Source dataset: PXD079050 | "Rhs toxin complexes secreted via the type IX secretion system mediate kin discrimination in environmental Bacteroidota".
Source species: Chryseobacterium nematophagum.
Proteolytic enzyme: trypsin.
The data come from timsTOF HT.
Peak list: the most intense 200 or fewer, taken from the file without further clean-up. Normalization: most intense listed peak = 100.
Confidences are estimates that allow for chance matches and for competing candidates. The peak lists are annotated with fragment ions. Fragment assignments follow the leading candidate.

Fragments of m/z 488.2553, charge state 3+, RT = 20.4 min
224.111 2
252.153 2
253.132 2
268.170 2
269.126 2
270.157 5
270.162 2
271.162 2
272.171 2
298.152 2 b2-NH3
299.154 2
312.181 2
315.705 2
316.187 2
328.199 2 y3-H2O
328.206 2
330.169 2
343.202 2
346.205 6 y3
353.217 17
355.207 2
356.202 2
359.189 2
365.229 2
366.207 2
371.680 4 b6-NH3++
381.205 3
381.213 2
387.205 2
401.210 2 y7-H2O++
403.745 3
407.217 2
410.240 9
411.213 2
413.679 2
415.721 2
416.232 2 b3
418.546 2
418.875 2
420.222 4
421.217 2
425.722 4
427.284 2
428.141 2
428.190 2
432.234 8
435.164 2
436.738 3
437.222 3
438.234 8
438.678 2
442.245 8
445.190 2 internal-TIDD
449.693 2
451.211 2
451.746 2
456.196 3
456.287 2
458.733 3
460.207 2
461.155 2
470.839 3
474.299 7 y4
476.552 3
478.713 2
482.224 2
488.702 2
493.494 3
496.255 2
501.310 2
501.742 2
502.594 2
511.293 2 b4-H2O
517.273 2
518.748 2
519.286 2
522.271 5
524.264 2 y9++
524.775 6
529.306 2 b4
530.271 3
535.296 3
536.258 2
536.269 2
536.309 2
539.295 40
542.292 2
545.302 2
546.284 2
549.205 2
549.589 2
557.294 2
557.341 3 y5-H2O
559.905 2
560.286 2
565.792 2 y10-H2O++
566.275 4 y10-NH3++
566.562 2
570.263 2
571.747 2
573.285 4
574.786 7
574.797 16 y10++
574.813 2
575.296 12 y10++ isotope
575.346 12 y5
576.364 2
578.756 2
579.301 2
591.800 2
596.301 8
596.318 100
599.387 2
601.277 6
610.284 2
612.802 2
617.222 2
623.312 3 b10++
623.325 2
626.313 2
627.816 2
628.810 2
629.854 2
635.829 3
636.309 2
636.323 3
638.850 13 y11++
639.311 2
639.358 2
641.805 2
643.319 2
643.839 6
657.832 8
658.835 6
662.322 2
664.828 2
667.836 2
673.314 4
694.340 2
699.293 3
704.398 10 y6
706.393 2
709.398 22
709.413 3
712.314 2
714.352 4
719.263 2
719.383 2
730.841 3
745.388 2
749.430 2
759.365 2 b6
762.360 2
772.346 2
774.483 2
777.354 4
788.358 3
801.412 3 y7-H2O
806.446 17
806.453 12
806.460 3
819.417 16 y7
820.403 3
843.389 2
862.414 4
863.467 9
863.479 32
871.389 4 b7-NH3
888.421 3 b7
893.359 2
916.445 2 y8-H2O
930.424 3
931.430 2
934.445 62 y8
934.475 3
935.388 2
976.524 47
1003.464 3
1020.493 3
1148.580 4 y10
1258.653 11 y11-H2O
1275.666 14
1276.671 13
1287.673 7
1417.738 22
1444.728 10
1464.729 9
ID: WKTIDDETKQAK
Reliability: 99%
Mods: none
Chemical formula: C64H103N17O22
Cleavages seen: 10 of 11
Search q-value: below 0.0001
Protein match: DUF2147 domain-containing protein (D1631_06540, A0A3M7L9J9)
Position in protein: 25-36
Protein's organism: Chryseobacterium nematophagum
Order taken from the database: A11-K12